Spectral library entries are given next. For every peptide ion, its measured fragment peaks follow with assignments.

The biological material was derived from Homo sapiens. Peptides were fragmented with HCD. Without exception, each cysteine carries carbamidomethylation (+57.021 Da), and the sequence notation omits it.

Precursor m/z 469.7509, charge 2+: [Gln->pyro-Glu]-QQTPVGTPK
101.071(4%) (immonium Q), 129.066(40%), 129.102(21%) (y1-H2O), 130.086(12%) (y1-NH3), 136.075(6%), 145.101(4%), 147.113(24%) (y1), 155.011(4%), 163.111(5%), 167.081(4%),
169.133(50%) (int(PV-CO)), 171.113(4%) (int(TP-CO)), 173.021(4%), 177.128(5%), 181.097(15%) (int(TP-H2O)), 184.073(9%), 195.076(14%), 197.128(19%) (int(PV)), 199.107(5%) (int(TP)), 201.087(13%),
212.103(27%) (a2), 213.087(11%), 217.080(4%), 222.087(6%) (b2-H2O), 223.071(9%) (b2-NH3), 223.108(19%), 226.154(27%) (y2-H2O), 240.097(80%) (b2), 244.165(100%) (y2), 251.102(4%),
251.163(5%), 254.118(4%), 254.149(6%) (int(PVG)), 257.172(18%), 271.189(4%), 278.111(4%), 297.158(4%), 299.681(35%) (y6²⁺), 324.117(18%) (b3-NH3), 327.172(4%),
327.207(4%), 328.152(11%), 328.185(6%) (y3-NH3), 337.186(11%), 341.144(29%) (b3), 355.196(27%) (int(TPVG)), 358.208(4%), 366.212(5%), 375.165(15%), 384.222(62%) (y4-H2O),
392.189(12%), 402.233(29%) (y4), 403.160(5%), 408.119(4%), 420.186(11%) (b4-H2O), 456.240(4%), 483.291(11%) (y5-H2O), 501.301(25%) (y5), 580.341(20%) (y6-H2O), 598.354(55%) (y6),
643.333(5%), 681.394(4%) (y7-H2O), 699.396(14%) (y7), 917.433(6%)
Confidence: 0.99

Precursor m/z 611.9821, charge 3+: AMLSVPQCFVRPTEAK
127.086(26%), 129.102(8%) (y1-H2O), 130.086(4%) (y1-NH3), 136.076(5%), 147.112(7%) (y1), 156.076(7%), 159.112(6%), 175.089(28%) (a2), 183.113(3%), 198.123(4%) (int(PQ-CO)),
200.139(6%) (y2-H2O), 201.122(6%) (y2-NH3), 203.084(28%) (b2), 212.139(4%), 218.149(12%) (y2), 226.118(13%) (int(PQ)), 228.133(6%), 240.133(6%), 246.155(4%), 255.144(4%),
257.128(3%), 263.084(3%), 282.181(7%), 316.168(4%) (b3), 353.217(3%), 371.173(3%), 379.220(5%), 385.187(8%) (b4-H2O), 386.149(4%) (int(PQC)), 394.209(4%),
469.236(3%), 498.243(6%), 545.291(6%) (y5), 593.787(3%), 594.293(3%), 609.799(4%) (y10-NH3²⁺), 618.311(4%) (y10²⁺), 638.350(6%), 649.321(5%), 657.835(4%) (y11-H2O²⁺),
658.327(5%) (y11-NH3²⁺), 666.837(100%) (y11²⁺), 698.360(6%), 701.390(7%) (y6), 716.374(11%) (y12²⁺), 750.359(3%), 757.437(7%), 759.885(10%) (y13²⁺), 787.413(4%), 788.387(5%) (int(PQCFVR)),
809.397(4%), 816.428(11%) (y14²⁺), 824.444(4%), 860.438(3%), 937.447(4%), 947.536(8%) (y8), 958.457(4%), 967.568(3%), 1107.557(16%) (y9), 1115.524(7%) (b10-H2O),
1186.567(3%), 1235.620(4%) (y10), 1332.668(10%) (y11), 1334.665(3%)
Confidence: 0.99